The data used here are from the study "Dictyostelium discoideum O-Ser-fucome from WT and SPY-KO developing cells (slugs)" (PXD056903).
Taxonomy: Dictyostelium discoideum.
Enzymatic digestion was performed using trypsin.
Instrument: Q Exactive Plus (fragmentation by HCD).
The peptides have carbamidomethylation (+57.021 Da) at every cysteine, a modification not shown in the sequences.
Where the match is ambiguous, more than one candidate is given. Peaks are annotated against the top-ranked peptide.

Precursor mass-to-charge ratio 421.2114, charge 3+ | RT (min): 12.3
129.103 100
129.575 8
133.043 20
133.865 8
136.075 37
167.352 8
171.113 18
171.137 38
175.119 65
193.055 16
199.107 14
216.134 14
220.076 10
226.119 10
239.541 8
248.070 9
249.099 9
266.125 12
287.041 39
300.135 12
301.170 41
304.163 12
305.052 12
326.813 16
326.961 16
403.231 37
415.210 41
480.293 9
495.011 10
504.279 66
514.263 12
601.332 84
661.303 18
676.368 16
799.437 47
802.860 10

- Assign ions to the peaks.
  175.119 -> y(1) +R, 304.163 -> y(2) +E, 403.231 -> y(3) +V, 504.279 -> y(4) +T, 601.332 -> y(5) +P, 301.170 -> y(5)²⁺, 799.437 -> y(7) +PT, 248.070 -> b(2) +CS, 661.303 -> b(6), 133.043 -> a(1), 220.076 -> a(2), 415.210 -> p-H2O³⁺, 171.113 -> internal PT-CO, 199.107 -> internal PT, 216.134 -> internal SK

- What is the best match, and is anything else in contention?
  CSSKPTPTVER - 99%

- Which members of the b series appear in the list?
  b2 and b6.

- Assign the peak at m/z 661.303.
  Peak at m/z 661.303, assigned b(6): the first 6 residues (CSSKPT), charge 1+.

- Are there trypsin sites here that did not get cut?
  Zero missed sites.

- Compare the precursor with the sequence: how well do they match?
  The theoretical m/z is 421.2117, which gives an error of -0.7 ppm.